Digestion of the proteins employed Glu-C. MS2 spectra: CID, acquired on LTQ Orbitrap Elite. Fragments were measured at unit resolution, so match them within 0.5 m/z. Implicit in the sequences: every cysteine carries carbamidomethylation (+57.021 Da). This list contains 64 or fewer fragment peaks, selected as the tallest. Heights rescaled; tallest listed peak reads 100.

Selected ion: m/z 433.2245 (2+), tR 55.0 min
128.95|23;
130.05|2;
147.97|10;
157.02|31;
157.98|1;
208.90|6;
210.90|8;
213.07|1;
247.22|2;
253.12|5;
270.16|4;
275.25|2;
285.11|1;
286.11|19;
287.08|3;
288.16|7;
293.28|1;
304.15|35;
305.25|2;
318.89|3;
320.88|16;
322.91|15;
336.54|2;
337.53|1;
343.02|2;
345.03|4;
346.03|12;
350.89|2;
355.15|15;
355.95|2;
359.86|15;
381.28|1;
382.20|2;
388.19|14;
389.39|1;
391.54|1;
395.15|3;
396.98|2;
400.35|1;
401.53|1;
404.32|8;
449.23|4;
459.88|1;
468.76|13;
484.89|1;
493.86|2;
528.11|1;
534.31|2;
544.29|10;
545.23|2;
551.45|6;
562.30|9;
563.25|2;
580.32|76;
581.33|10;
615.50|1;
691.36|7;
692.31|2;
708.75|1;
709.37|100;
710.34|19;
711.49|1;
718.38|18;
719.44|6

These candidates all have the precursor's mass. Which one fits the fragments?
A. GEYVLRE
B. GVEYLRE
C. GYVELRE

GVEYLRE, candidate B. b and y ions that find a matching peak: 7 for A, 12 for B and 8 for C.

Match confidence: confident, 99%
Assigned peaks: 147.97: y1 | 304.15: y2 | 580.32: y4 | 709.37: y5 | 355.15: y5++ | 157.02: b2 | 286.11: b3 | 449.23: b4 | 562.30: b5 | 718.38: b6 | 359.86: b6++ | 691.36: y5-H2O | 544.29: b5-H2O | 128.95: a2 | 534.31: a5 | 545.23: b5-H2O iso1 | 581.33: y4 iso1 | 710.34: y5 iso1 | 719.44: b6 iso1